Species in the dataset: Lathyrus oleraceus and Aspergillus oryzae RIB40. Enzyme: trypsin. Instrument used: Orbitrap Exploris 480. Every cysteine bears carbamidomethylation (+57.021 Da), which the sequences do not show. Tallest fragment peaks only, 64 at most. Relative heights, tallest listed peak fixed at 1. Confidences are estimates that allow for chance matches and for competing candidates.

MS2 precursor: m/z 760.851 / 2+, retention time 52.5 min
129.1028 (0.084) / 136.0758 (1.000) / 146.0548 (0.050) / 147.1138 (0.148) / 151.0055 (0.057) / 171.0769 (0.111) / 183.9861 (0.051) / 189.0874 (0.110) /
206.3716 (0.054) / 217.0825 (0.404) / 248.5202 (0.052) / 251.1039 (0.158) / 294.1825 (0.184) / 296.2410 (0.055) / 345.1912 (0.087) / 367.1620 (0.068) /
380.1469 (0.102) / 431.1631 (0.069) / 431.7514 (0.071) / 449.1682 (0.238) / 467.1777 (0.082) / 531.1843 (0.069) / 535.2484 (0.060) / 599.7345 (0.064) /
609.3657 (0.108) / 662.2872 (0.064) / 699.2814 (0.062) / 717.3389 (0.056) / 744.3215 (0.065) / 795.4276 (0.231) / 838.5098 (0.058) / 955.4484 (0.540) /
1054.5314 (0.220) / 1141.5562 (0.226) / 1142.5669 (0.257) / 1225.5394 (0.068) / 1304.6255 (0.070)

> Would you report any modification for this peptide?
No, nothing to report.

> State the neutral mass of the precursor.
It comes to 1519.687 Da, via (m/z − 1.00728) × 2.

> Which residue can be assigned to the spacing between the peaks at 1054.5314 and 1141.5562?
gap=87.0248; residue=serine (S); residue mass=87.0320

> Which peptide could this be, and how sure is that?
TDYSVCGETTIFK (confident, 99%)

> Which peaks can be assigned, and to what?
136.0758 imm. Y | 955.4484 y8+ | 217.0825 b2+ | 1142.5669 y10+ iso1 | 449.1682 b4-H2O+ | 795.4276 y7+ | 1141.5562 y10+ | 1054.5314 y9+ | 294.1825 y2+ | 251.1039 int. YS | 147.1138 y1+ | 189.0874 a2+ | 609.3657 y5+ | 380.1469 b3+ | 129.1028 y1-H2O+ | 467.1777 b4+ | 1304.6255 y11+

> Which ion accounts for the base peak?
It is imm. Y at m/z 136.0758: the immonium ion of tyrosine.

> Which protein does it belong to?
Carboxypeptidase (AO090020000351, Q2U4G6, Aspergillus oryzae), residues 367 to 379.

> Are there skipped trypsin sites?
Count: 0.